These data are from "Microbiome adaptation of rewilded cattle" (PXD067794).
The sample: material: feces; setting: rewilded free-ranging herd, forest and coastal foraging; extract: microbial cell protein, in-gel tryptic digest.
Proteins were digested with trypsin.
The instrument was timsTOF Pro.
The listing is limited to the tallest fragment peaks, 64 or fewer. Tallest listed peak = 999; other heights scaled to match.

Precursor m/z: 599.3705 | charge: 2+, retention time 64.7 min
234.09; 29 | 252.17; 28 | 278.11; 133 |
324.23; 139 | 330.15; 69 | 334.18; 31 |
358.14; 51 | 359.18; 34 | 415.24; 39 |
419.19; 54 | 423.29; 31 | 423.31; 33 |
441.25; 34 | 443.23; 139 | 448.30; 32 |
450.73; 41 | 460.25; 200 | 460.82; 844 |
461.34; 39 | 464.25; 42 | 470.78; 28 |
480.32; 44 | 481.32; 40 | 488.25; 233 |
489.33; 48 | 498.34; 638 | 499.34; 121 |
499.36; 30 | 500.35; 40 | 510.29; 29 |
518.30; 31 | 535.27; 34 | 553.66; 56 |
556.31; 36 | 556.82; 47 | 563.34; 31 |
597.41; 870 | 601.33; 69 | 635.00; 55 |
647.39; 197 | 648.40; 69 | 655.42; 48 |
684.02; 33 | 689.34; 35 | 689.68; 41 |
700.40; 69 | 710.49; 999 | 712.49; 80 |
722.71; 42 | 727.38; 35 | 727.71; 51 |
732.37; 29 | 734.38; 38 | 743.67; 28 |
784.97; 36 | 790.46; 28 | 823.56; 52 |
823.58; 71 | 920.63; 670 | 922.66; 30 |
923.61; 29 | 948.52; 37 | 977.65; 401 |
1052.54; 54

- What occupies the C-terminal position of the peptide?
  Arginine, symbol R.

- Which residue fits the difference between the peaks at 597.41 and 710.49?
  That is a gap of 113.08, so it matches leucine or isoleucine (L/I) (residue mass 113.08).

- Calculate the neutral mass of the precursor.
  Take the m/z, subtract 1.00728, multiply what remains by 2, and you get 1196.726 Da.

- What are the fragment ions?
  278.11 -> b2; 324.23 -> int(PII); 423.29 -> int(PIIV); 460.25 -> a4; 460.82 -> y8++; 481.32 -> y4-NH3; 488.25 -> b4; 489.33 -> y9++; 498.34 -> y4; 597.41 -> y5; 601.33 -> b5; 700.40 -> b6; 710.49 -> y6; 823.58 -> y7; 920.63 -> y8; 977.65 -> y9

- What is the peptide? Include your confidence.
  (cam)-YGPIIVPIIR
ID confidence: 85%

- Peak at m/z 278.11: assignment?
  That peak, m/z 278.11, is b2: the first 2 residues (YG), charge 1+.

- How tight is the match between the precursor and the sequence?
  With a calculated m/z of 599.3713, the error comes to -1.4 ppm.

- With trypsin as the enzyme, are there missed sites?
  None present.

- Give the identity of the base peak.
  What appears at m/z 710.49 is y6, namely the last 6 residues (IVPIIR), charge 1+.